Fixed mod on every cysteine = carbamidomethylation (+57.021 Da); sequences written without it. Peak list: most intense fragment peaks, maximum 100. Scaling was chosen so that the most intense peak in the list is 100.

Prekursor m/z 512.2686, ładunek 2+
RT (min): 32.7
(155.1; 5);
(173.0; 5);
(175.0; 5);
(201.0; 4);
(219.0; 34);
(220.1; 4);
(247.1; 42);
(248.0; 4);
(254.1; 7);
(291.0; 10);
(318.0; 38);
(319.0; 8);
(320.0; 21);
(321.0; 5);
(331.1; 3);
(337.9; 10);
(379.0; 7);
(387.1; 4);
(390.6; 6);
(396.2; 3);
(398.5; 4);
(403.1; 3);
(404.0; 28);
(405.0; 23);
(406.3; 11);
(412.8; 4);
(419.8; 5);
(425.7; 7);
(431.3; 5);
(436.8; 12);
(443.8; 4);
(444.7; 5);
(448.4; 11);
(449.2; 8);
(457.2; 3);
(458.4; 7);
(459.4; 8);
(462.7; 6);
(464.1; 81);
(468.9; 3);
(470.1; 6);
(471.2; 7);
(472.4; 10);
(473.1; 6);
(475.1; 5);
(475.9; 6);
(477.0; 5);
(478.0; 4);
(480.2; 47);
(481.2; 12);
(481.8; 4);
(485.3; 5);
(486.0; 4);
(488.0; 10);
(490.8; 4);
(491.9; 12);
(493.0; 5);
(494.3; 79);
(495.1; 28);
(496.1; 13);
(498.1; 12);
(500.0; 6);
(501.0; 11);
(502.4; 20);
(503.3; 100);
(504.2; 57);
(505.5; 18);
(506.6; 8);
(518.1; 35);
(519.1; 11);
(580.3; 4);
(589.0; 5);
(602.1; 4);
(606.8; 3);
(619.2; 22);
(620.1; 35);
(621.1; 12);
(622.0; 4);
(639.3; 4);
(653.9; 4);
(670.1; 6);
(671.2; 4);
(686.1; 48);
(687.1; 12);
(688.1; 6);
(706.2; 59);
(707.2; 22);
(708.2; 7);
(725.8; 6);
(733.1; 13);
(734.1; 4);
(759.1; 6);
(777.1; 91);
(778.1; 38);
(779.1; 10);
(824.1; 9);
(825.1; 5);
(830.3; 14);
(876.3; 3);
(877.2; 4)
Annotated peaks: y1 +R 175.0 | y4 +PFV 518.1 | y5 +T 619.2 | y6 +S 706.2 | y7 +A 777.1 | y8 +V 876.3 | b2 +M[Oxidation]V 247.1 | b3 +A 318.0 | y3-H2O 403.1 | y3-NH3 404.0 | b5-H2O 488.0 | a2 219.0 | precursor-H2O++ 503.3 | y4 M+1 519.1 | y6 M+1 707.2 | y7 M+1 778.1
Candidate: M[Oxidation]VASTPFVR (confident)
Formula: C45H74N12O13S; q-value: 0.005

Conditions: Digested with trypsin. Fragmentation was done with CID. The fragment scans are low resolution (about ±0.5 m/z).